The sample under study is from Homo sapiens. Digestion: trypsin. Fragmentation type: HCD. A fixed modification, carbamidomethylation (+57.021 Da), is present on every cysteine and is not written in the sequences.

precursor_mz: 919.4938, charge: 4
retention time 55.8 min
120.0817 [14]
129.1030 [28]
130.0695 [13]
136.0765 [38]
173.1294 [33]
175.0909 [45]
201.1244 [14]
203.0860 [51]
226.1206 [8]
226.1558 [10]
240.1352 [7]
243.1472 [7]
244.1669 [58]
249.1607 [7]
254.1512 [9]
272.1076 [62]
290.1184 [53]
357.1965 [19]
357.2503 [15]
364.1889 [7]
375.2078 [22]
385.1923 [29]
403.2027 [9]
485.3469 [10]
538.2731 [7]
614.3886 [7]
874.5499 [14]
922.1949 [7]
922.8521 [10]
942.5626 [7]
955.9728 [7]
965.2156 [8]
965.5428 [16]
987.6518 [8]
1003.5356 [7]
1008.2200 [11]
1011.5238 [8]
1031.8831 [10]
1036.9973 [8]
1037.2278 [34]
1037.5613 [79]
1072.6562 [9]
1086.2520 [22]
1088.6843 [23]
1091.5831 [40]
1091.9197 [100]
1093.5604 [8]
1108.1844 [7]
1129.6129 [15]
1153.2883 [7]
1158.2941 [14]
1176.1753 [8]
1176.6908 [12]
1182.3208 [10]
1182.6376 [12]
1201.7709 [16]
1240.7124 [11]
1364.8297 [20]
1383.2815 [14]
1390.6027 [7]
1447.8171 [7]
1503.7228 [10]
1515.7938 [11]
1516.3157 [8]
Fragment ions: 1091.9197 [y27+++ isotope], 1037.5613 [y26+++ isotope], 272.1076 [b3-H2O], 244.1669 [y2], 290.1184 [b3], 203.0860 [b2], 175.0909 [a2], 1091.5831 [y27+++], 136.0765 [imm Y], 1037.2278 [y26+++], 173.1294 [internal SI-CO], 385.1923 [b4-H2O], 129.1030 [y1-H2O], 1088.6843 [y9], 375.2078 [a4], 1364.8297 [y11], 965.5428 [y24+++ isotope], 1201.7709 [y10], 357.2503 [y3], 1158.2941 [y29+++], 120.0817 [imm F], 201.1244 [internal SI], 874.5499 [y7], 1008.2200 [y25+++], 1240.7124 [y20++], 485.3469 [y4], 226.1558 [y2-H2O], 403.2027 [b4], 965.2156 [y24+++], 1176.1753 [y19++], 922.1949 [y23+++], 614.3886 [y5], 364.1889 [internal SIY], 243.1472 [internal NK]
Peptide: MASIYSEEGNIEHAFILYNKYITLFIEKLPK [highly likely]
Formula: C173H264N38O48S | Precursor mass error: +9.7 ppm | Protein match: STAM-binding protein (STAMBP, O95630) | Location: 46-76 | Taxon: Homo sapiens | Neutral mass: 3673.946 Da